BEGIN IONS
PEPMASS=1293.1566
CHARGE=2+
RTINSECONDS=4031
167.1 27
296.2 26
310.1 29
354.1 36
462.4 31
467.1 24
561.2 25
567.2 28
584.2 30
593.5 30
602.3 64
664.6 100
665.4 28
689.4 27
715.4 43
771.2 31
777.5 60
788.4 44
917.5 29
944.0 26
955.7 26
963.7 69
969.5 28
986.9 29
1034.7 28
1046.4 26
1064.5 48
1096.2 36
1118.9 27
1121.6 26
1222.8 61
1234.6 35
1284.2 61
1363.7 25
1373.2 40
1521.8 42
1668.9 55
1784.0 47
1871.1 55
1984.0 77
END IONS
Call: TFSHELSDFGLESTAGEIPVVAIR[+10.0083] (confidence 99%)
Monoisotopic mass: 2584.3049 Da
Precursor error: -2.4 ppm
Explained intensity: 67%
Backbone bonds with an ion: 13 of 23
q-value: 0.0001
From protein: Protein disulfide-isomerase A3 (PDIA3, P30101)
Position in protein: 306-329
Organism: Homo sapiens
Order not shown by the fragments: T1-E5, S13-T14, G16-E17, V20-R24
Peak labels:
- y(6), 664.6
- y(19), 1984.0
- y(9), 963.7
- b(5), 602.3
- y(12), 1222.8
- prec-H2O(2+), 1284.2
- y(7), 777.5
- y(18), 1871.1
- y(16), 1668.9
- b(9), 1064.5
- y(17), 1784.0
- b(6), 715.4
- y(15), 1521.8
- b(11), 1234.6
- b(5)-H2O, 584.2
- b(8), 917.5
- y(6)+i, 665.4
- y(10), 1034.7
- y(5), 567.2
- y(1)-H2O, 167.1
- b(9)-H2O, 1046.4
- b(10), 1121.6
- b(12), 1363.7

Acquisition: organism=Homo sapiens. The sample: strain: HEK293 Flp-In T-REx; material: whole cell lysate; medium: SILAC DMEM high glucose with 10% dialyzed FBS; time: 72 h after siRNA transfection; silac mix: TRABD siRNA versus non-targeting siRNA. Cleaved with trypsin. The peptide ions were fragmented by HCD; the mass spectrometer was Orbitrap Ascend. MS2 resolution: low (0.5 m/z tolerance).